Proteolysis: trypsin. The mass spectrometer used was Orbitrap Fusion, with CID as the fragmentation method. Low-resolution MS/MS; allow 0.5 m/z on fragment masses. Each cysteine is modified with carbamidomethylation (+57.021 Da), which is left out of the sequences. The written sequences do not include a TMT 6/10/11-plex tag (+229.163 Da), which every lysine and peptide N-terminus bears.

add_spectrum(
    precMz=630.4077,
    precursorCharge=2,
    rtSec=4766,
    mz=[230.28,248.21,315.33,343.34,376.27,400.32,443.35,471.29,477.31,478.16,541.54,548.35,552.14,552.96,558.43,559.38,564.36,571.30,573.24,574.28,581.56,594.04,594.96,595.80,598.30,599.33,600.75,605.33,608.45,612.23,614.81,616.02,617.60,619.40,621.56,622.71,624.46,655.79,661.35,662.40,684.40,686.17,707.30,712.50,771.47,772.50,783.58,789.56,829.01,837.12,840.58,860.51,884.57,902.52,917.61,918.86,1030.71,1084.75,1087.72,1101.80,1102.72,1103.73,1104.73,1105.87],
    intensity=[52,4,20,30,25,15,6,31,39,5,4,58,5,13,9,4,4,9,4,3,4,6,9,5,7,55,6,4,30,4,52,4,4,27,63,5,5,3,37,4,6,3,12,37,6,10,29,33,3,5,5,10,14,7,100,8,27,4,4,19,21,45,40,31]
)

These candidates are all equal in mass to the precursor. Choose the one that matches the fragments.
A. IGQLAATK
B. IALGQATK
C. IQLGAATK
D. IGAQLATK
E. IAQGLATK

(D)
Totals of matched b and y ions: 11 for A, 8 for B, 11 for C, 14 for D and 10 for E.

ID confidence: confident, 99%
Fragment ions:
mz,ion
315.33,a(1)
343.34,b(1)
376.27,y(1)
400.32,b(2)
443.35,a(3)
471.29,b(3)
477.31,y(2)
478.16,y(2) isotope
548.35,y(3)
599.33,b(4)
621.56,p-H2O²⁺
661.35,y(4)
662.40,y(4) isotope
712.50,b(5)
771.47,y(5)-H2O
772.50,y(5)-NH3
783.58,b(6)
789.56,y(5)
860.51,y(6)
884.57,b(7)
917.61,y(7)